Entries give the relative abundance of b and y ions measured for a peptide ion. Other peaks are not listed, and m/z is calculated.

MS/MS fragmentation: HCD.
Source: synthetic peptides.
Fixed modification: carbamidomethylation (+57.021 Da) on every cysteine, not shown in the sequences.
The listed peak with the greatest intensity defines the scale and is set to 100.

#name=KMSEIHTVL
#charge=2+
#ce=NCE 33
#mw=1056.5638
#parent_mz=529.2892
   Ion m/z  intensity        Ion
   132.102       28.9         y1
   231.170       21.7         y2
   363.684       79.2       b6^2
   414.208      100.0       b7^2
   469.277       25.8         y4
   476.217        6.3         b4
   582.361        8.6         y5
   589.301       26.5         b5
   711.404        5.1         y6
   726.360       32.9         b6
   827.408       17.7         b7
   929.476       15.0         y8

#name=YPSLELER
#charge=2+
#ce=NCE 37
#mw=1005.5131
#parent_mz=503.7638
   Ion m/z  intensity        Ion
   175.119       22.9         y1
   261.123        7.4         b2
   304.162        3.5         y2
   348.155        2.3         b3
   417.246       18.4         y3
   422.232       19.5       y7^2
   546.288       24.2         y4
   659.372       32.3         y5
   746.404      100.0         y6
   843.457       30.9         y7

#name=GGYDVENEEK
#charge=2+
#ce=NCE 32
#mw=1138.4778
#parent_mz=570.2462
   Ion m/z  intensity        Ion
   115.050        5.8         b2
   147.113        8.8         y1
   276.155       16.0         y2
   278.114       18.2         b3
   374.180        1.5       y6^2
   393.140       29.5         b4
   405.198        7.0         y3
   431.693        0.3       y7^2
   492.209        4.8         b5
   513.225        6.1       y8^2
   519.241       30.7         y4
   621.251        0.8         b6
   648.284       70.6         y5
   747.352       64.6         y6
   862.379      100.0         y7
   864.337        0.6         b8
   993.380        0.4         b9
  1025.442        6.8         y8

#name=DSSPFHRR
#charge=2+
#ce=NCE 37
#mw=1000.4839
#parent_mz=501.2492
   Ion m/z  intensity        Ion
   175.119       70.6         y1
   203.066        5.6         b2
   331.220        3.4         y2
   356.704       31.9       y5^2
   400.220       16.1       y6^2
   443.736      100.0       y7^2
   468.279        3.9         y3
   712.400       12.2         y5
   827.379        9.4         b7

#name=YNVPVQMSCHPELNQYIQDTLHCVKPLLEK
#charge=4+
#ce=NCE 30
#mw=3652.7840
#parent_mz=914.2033
   Ion m/z  intensity        Ion
   147.113        4.1         y1
   276.155        4.0         y2
   278.114      100.0         b2
   377.182       13.1         b3
   389.239        3.0         y3
   562.318        5.0       y9^2
   599.376        9.8         y5
   618.860        1.0      y10^2
   669.384        3.5      y11^2
   727.471        2.0         y6
   790.927        3.0      y13^2
   813.430        1.8      y20^3
   847.469        3.0      y14^2
   941.470        2.7      y23^3
   985.150        3.4      y24^3
   986.570        4.3         y8
  1027.837        5.6      y25^3
  1060.859        2.9      y26^3
  1093.210       43.8      y27^3
  1123.629        4.7         y9
  1126.233        4.1      y28^3
  1126.886        6.1      b28^3
  1219.641       12.0      y20^2
  1411.702        2.2      y23^2
  1452.788        2.1        y12

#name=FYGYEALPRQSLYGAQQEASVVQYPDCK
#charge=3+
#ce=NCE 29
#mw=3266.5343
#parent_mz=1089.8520
   Ion m/z  intensity        Ion
   147.113        2.2         y1
   307.143       39.0         y2
   311.139       13.1         b2
   368.160       19.5         b3
   422.170        8.5         y3
   519.223      100.0         y4
   531.224        3.4         b4
   656.820        1.7      b11^2
   660.266        6.3         b5
   682.286       39.0         y5
   731.304        8.9         b6
   810.345       19.4         y6
   823.404        1.3      b14^2
   844.388        6.9         b7
   909.413       28.6         y7
   986.981        2.2      b17^2
  1008.482        9.9         y8
  1051.503        1.8      b18^2
  1095.514       19.2         y9
  1097.542        7.7         b9
  1166.551       16.9        y10
  1212.584       12.8      y21^2
  1225.600        2.4        b10
  1269.126        2.6      y22^2
  1295.594       11.5        y11
  1304.645        2.3      y23^2
  1312.632        3.7        b11
  1423.652        5.8        y12
  1425.716       11.0        b12
  1479.208        2.2      y26^2
  1588.779        7.8        b13
  1645.801        2.8        b14
  1716.838        6.8        b15
  1844.897        2.8        b16